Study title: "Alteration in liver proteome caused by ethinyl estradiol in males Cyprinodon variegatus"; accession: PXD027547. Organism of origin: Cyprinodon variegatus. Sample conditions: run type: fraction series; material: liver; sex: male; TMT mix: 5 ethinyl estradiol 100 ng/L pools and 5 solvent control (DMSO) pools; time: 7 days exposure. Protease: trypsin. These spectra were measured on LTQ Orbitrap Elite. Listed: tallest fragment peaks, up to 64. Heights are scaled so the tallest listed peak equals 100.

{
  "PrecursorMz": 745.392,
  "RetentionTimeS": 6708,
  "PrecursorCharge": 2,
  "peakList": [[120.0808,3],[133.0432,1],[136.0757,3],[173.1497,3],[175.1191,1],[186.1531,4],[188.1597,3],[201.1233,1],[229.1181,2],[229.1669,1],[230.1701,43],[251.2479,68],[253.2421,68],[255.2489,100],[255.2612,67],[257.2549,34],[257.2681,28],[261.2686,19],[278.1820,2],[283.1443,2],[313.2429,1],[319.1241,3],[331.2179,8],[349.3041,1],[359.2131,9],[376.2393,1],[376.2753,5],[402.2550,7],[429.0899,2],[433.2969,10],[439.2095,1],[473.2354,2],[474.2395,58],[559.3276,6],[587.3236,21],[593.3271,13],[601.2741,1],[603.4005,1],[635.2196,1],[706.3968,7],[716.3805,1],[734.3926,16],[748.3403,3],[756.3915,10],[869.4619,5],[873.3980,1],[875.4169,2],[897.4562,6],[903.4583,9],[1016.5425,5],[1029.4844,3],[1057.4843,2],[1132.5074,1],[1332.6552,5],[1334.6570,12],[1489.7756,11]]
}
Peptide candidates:
- (tmt)-EDIFYC(cam)GK(tmt) (near certain, 99%)
Modifications: a TMT 6/10/11-plex tag on the N-terminus, carbamidomethylation on C6 and a TMT 6/10/11-plex tag on K8
Chemical formula: C62[13C]8H106N12[15N]2O19S
Monoisotopic mass: 1488.7688 Da
Matched intensity: 36%
Backbone bonds with an ion: 7 of 7
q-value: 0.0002
Measured neutral mass: 1488.769 Da
Matched peaks: b2 474.2395, whole tag 230.1701, b3 587.3236, b4 734.3926, y3 593.3271, parent 1489.7756, y4 756.3915, y2 433.2969, y5 903.4583, b1 359.2131, a1 331.2179, a4 706.3968, b5 897.4562, a3 559.3276, y6 1016.5425, y1 376.2753, a5 869.4619, imm(F) 120.0808, a6 1029.4844, imm(Y) 136.0757, b6 1057.4843, b4-H2O 716.3805, imm(C(cam)) 133.0432